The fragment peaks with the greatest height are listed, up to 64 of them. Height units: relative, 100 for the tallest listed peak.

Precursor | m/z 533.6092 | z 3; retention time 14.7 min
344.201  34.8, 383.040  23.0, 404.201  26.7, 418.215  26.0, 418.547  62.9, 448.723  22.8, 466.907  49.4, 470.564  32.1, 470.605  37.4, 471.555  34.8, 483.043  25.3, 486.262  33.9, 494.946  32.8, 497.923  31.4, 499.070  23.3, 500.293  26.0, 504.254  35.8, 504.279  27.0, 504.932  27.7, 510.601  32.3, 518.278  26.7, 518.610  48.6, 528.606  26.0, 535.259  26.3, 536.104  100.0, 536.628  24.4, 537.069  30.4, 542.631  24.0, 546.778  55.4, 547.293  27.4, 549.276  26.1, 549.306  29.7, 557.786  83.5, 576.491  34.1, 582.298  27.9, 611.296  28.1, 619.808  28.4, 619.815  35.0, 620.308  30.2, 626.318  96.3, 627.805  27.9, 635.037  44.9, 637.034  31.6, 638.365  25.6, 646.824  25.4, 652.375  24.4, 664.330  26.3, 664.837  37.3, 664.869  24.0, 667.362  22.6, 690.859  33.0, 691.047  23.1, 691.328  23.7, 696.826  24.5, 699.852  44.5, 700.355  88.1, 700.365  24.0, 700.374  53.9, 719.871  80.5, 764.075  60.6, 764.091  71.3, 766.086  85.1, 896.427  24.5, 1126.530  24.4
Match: SLFHYRQYSAGKAA
Confidence: 90%
Could also be: n/a
Modifications: none | Elemental formula: C73H107N21O20 | Explained intensity: 20% | Cleavages seen: 5 of 13 | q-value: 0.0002 | From protein: Carbamoyl-phosphate synthase [ammonia], mitochondrial (Cps1, Q8C196) | Species: Mus musculus | Observed mass: 1597.806 Da | Residues whose order the peaks leave open: S1-L2, Y5-Y8, S9-K12
Fragment assignments:
466.907,y(12) 3+
486.262,y(6)-H2O
504.279,y(6)
549.276,y(10)-NH3 2+
557.786,y(10) 2+
626.318,y(11) 2+
646.824,b(11)-H2O 2+
691.328,y(12)-NH3 2+
699.852,y(12) 2+
719.871,b(12) 2+

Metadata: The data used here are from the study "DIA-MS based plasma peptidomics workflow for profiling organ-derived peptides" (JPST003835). Sample: Mus musculus. The sample: material: liver; extract: endogenous peptide extract. Protease digestion: not performed. Spectrometer: timsTOF HT.